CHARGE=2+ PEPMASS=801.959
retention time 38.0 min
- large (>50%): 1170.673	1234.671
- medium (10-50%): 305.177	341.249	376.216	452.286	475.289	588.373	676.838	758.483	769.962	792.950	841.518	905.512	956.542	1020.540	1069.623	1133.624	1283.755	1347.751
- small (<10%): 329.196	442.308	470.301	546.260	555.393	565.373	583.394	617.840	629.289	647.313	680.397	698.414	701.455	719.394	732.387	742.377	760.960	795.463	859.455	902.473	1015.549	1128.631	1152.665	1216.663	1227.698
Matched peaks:
| m/z | ion |
|---|---|
| 305.177 | y(3) |
| 341.249 | a(3) |
| 376.216 | y(4) |
| 452.286 | b(4)-H2O |
| 470.301 | b(4) |
| 475.289 | y(5) |
| 565.373 | b(5)-H2O |
| 588.373 | y(6) |
| 617.840 | y(12)(2+) |
| 680.397 | b(6)-H2O |
| 698.414 | b(6) |
| 701.455 | y(7) |
| 758.483 | y(8) |
| 769.962 | p-CH4SO(2+) |
| 792.950 | p-H2O(2+) |
| 841.518 | y(9)-CH4SO |
| 902.473 | b(8) |
| 905.512 | y(9) |
| 956.542 | y(10)-CH4SO |
| 1015.549 | b(9) |
| 1020.540 | y(10) |
| 1069.623 | y(11)-CH4SO |
| 1128.631 | b(10) |
| 1133.624 | y(11) |
| 1170.673 | y(12)-CH4SO |
| 1216.663 | y(12)-H2O |
| 1227.698 | b(11) |
| 1234.671 | y(12) |
| 1283.755 | y(13)-CH4SO |
| 1347.751 | y(13) |
Sequence: [+27.9949]-KVITLDM[+15.9949]GLLVAGTK (0.85)
Modified residues: formylation on the N-terminus and oxidation on M7 | Elemental formula: C71H127N17O22S | Share of listed intensity explained: 90% | Protein match: Chaperone protein ClpC1, chloroplastic (CLPC1, Q9FI56) | Measured neutral mass: 1601.903 Da | Residues the ladder does not order: K1-V2, G13-K15

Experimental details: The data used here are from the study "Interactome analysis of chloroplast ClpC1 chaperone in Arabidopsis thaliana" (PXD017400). Origin (species): Arabidopsis thaliana. Conditions of this sample: material: rosette leaf, StrepTactin affinity eluate. Protease used: trypsin. Run on Q Exactive.